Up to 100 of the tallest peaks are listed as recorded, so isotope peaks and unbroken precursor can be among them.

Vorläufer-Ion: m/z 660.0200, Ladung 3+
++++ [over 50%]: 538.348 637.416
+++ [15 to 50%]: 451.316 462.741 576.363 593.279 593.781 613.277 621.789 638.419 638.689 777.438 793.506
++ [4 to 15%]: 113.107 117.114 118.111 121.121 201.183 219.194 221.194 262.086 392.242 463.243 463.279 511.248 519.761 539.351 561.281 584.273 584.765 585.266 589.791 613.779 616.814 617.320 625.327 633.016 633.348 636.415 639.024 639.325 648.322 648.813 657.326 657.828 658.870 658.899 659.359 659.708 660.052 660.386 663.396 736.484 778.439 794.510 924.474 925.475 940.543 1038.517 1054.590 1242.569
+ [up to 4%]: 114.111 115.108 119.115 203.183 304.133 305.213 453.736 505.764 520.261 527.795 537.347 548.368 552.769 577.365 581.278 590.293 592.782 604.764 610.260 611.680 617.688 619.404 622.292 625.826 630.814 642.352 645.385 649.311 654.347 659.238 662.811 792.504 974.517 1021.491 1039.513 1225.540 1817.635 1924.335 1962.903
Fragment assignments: y1 (451.316) | y2 (538.348) | y3 (637.416) | y4 (736.484) | y5 (793.506) | y6 (940.543) | y7 (1054.590) | y7++ (527.795) | b1 (392.242) | b2 (463.279) | b3 (576.363) | b4 (663.396) | b5 (777.438) | b6 (924.474) | b7 (1038.517) | b9 (1242.569) | y3-H2O (619.404) | b4-H2O (645.385) | b7-CH4SO (974.517) | b7-NH3 (1021.491) | b9-NH3 (1225.540) | a3 (548.368) | precursor-CH4SO+++ (638.689) | precursor-NH3+++ (654.347) | internal NM(+15.99) (262.086) | internal M(+15.99)GV (304.133) | cleaved tag (305.213) | reporter ion (113.107) | reporter ion (114.111) | reporter ion (115.108) | reporter ion (117.114) | reporter ion (118.111) | reporter ion (119.115) | reporter ion (121.121) | y2 13C (539.351) | b3 13C (577.365) | y3 13C (638.419) | precursor-CH4SO+++ 13C (639.024) | b5 13C (778.439) | y5 13C (794.510) | b6 13C (925.475) | b7 13C (1039.513)
Best match: (+304.21)-SALSNM(+15.99)NM(+15.99)GVVSK(+304.21) [near certain]
Mods: an iTRAQ 8-plex tag on the N-terminus, oxidation on M6, oxidation on M8 and an iTRAQ 8-plex tag on K13
Theoretical neutral mass: 1977.0485 Da
Precursor error: -5.2 ppm
Matched intensity: 56%
Backbone bonds with an ion: 12 of 12
Order not fixed by the main ion series: none

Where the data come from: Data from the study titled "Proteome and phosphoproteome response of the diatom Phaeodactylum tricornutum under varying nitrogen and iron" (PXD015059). Species sampled: Phaeodactylum tricornutum. Sample conditions: material: cells; fraction: fraction 4. The mass spectrometer used for acquisition was LTQ Orbitrap Velos.